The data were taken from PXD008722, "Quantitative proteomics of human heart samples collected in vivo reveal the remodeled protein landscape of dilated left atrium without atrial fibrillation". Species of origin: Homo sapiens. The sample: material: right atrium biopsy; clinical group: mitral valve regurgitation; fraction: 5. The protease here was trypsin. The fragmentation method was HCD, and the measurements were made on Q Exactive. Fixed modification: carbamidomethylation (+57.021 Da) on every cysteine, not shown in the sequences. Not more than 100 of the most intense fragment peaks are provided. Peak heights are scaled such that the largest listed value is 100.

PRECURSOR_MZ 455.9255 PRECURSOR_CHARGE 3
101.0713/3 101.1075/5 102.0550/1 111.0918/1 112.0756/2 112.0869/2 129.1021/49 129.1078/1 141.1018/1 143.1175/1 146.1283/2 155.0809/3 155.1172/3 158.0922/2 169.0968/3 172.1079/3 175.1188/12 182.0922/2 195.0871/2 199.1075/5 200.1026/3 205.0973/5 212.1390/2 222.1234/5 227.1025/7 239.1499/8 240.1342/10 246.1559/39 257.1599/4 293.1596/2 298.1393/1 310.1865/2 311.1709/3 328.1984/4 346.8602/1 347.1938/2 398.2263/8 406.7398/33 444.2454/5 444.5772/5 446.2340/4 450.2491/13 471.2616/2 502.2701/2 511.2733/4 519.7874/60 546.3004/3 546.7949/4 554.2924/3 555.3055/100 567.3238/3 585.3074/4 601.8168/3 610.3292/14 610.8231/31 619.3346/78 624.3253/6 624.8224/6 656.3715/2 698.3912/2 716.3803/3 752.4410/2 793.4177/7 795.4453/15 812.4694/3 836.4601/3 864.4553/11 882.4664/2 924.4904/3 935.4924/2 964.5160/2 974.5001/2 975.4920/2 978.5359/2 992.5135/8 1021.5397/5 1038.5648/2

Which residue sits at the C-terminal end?
Arginine, R.

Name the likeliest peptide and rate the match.
KQAPEPLRAEAR (very high, 99%)

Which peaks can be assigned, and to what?
175.1188 is y1, 246.1559 is y2, 446.2340 is y4, 812.4694 is y7, 406.7398 is y7 2+, 471.2616 is y8 2+, 1038.5648 is y9, 519.7874 is y9 2+, 346.8602 is y9 3+, 555.3055 is y10 2+, 619.3346 is y11 2+, 257.1599 is b2, 328.1984 is b3, 554.2924 is b5, 158.0922 is y1-NH3, 585.3074 is y5-NH3, 293.1596 is y5-NH3 2+, 698.3912 is y6-NH3, 795.4453 is y7-NH3, 398.2263 is y7-NH3 2+, 924.4904 is y8-NH3, 1021.5397 is y9-NH3, 511.2733 is y9-NH3 2+, 546.3004 is y10-H2O 2+, 546.7949 is y10-NH3 2+, 610.3292 is y11-H2O 2+, 610.8231 is y11-NH3 2+, 239.1499 is b2-H2O, 240.1342 is b2-NH3, 310.1865 is b3-H2O, 311.1709 is b3-NH3, 101.1075 is a1, 450.2491 is p-NH3 3+, 141.1018 is int. AP-CO, 169.0968 is int. AP, 172.1079 is int. QA-CO, 199.1075 is int. PE-CO, 200.1026 is int. QA, 227.1025 is int. PE, 298.1393 is int. APE, 567.3238 is int. PLRAE, 101.0713 is immonium Q, 102.0550 is immonium E, 112.0869 is immonium R-NH3